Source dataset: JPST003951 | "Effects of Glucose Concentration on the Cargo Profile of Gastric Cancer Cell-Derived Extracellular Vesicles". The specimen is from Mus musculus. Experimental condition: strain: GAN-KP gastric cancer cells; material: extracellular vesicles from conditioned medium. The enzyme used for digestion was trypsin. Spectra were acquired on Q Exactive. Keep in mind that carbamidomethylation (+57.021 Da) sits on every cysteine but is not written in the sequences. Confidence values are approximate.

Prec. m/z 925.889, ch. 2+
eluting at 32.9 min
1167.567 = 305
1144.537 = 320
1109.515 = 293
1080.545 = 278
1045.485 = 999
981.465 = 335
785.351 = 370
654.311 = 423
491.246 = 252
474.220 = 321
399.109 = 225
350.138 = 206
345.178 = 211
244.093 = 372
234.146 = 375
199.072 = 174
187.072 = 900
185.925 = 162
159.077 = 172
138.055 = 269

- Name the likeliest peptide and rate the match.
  {"ADGESCSVLM(ox)MYQESK": 0.98}

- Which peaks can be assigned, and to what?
  159.08  a2
187.07  b2
234.15  y2
244.09  b3
345.18  y3-H2O
474.22  y4-NH3
491.25  y4
654.31  y5
785.35  y6
1080.55  y9-CH4SO
1144.54  y9
1167.57  y10-CH4SO

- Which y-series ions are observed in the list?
  y2, y4, y5, y6 and y9.

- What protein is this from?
  Antithrombin-III (SERPINC1, P41361, Bos taurus), residues 275 to 290.

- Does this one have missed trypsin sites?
  There are none.